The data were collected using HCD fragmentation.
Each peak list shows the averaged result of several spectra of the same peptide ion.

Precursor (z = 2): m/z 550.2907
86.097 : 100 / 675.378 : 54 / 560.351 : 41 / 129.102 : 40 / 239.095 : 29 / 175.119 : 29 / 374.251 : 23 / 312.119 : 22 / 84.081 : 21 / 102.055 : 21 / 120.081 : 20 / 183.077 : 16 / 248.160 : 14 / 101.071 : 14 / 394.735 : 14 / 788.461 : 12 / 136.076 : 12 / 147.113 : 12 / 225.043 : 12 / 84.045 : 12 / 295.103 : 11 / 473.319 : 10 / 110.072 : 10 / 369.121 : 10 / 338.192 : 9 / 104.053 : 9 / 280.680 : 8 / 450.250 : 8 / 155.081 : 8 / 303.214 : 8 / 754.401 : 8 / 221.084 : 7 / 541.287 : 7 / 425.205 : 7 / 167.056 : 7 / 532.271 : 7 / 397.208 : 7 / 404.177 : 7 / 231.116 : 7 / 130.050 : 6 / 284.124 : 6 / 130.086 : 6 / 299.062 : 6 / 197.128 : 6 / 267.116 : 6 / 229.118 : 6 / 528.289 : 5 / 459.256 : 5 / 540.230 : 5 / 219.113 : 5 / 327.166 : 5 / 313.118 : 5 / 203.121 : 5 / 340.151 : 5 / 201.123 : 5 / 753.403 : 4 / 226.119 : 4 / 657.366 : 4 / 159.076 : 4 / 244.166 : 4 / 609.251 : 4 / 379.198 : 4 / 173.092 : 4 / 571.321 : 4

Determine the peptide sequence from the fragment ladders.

The precursor at m/z 550.2907, charge 2+, has a neutral mass of 1098.567 Da.

y-ion series, C-terminus onward, starting at 19.018 (water plus a proton):
y1 175.119: +156.101 = R
y2 303.214: +128.095 = K
y3 374.251: +71.037 = A
y4 473.319: +99.068 = V
y5 560.351: +87.032 = S
y6 675.378: +115.027 = D
y7 788.461: +113.083 = L/I
What is left from the last y ion to MH+: 311.11 = residues not identified by this step

In the b series, reading runs from the N-terminus and begins at a proton (1.007):
b(n) 183.077: +182.070 = residues not identified by this step
b(n) 312.119: +129.042 = E
b(n) 425.205: +113.086 = L/I
b(n) 540.230: +115.025 = D

What the steps support is (182.070 Da)ELDSVAKR; they leave the rest open. Read L as L or I.

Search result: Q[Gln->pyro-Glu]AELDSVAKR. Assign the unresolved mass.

- Q[Gln->pyro-Glu]A: calculated 182.069, observed 182.070
Whole peptide: calculated 1098.567 Da, measured 1098.567.

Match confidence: almost certain, 99%
Annotation: 84.045 is a1, 84.081 is Imm-K-NH3, 86.097 is Imm-L/I, 102.055 is Imm-E, 155.081 is a2, 175.119 is y1, 183.077 is b2, 201.123 is int. LD-CO, 229.118 is int. LD, 280.680 is y5++, 284.124 is a3, 303.214 is y2, 312.119 is b3, 313.118 is b3 isotope, 338.192 is y6++, 374.251 is y3, 394.735 is y7++, 397.208 is a4, 425.205 is b4, 450.250 is y8-H2O++, 459.256 is y8++, 473.319 is y4, 540.230 is b5, 541.287 is precursor-H2O++, 560.351 is y5, 609.251 is b6-H2O, 657.366 is y6-H2O, 675.378 is y6, 788.461 is y7